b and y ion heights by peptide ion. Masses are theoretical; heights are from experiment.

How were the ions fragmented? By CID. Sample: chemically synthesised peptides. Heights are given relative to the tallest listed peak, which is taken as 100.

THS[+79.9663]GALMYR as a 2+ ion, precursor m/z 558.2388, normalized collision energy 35
	877.364  100 [y7]
	507.715  89 [y8++]
	710.365  82 [y6]
	239.114  73 [b2]
	582.307  41 [y4]
	469.223  39 [y3]
	534.171  38 [b5]
	338.182  31 [y2]
	647.255  21 [b6]
	941.359  17 [b8]
	653.344  15 [y5]
	778.295  14 [b7]
	175.119  13 [y1]
	406.112  10 [b3]
	439.186  6 [y7++]
	327.176  5 [y5++]
	463.134  5 [b4]
	471.183  5 [b8++]
	291.657  3 [y4++]
	355.686  3 [y6++]
	324.131  1 [b6++]

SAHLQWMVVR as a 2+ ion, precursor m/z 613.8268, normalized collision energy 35
	534.792  100 [y8++]
	818.434  41 [y6]
	931.518  29 [y7]
	690.376  23 [y5]
	296.135  14 [b3]
	537.278  10 [b5]
	409.219  9 [b4]
	504.296  9 [y4]
	723.357  6 [b6]
	373.256  5 [y3]
	1052.535  5 [b9]
	570.311  4 [y9++]
	854.398  4 [b7]
	953.466  4 [b8]
	274.187  3 [y2]
	1068.577  1 [y8]

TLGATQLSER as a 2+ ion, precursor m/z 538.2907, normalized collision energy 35
	861.442  100 [y8]
	733.384  27 [y6]
	215.139  24 [b2]
	391.194  16 [y3]
	504.278  14 [y4]
	632.336  14 [y5]
	343.198  9 [b4]
	272.160  8 [b3]
	487.767  6 [y9++]
	685.388  6 [b7]
	804.421  6 [y7]
	431.225  5 [y8++]
	304.162  4 [y2]
	444.245  4 [b5]
	175.119  3 [y1]
	572.304  3 [b6]
	367.196  2 [y6++]
	772.420  2 [b8]
	901.463  2 [b9]

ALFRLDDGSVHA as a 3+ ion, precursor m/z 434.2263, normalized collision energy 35
	558.775  100 [y10++]
	185.128  12 [b2]
	416.222  8 [b7++]
	413.214  4 [y4]
	485.241  4 [y9++]
	585.263  4 [y6]
	615.317  4 [y11++]
	470.236  3 [y5]
	358.708  2 [b6++]
	407.190  2 [y8++]

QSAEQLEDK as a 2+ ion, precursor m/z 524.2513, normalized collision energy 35
	504.266  100 [y4]
	632.325  90 [y5]
	262.140  80 [y2]
	391.182  80 [y3]
	416.178  30 [b4]
	761.368  30 [y6]
	832.405  30 [y7]
	381.187  10 [y6++]
	460.222  10 [y8++]
	901.390  10 [b8]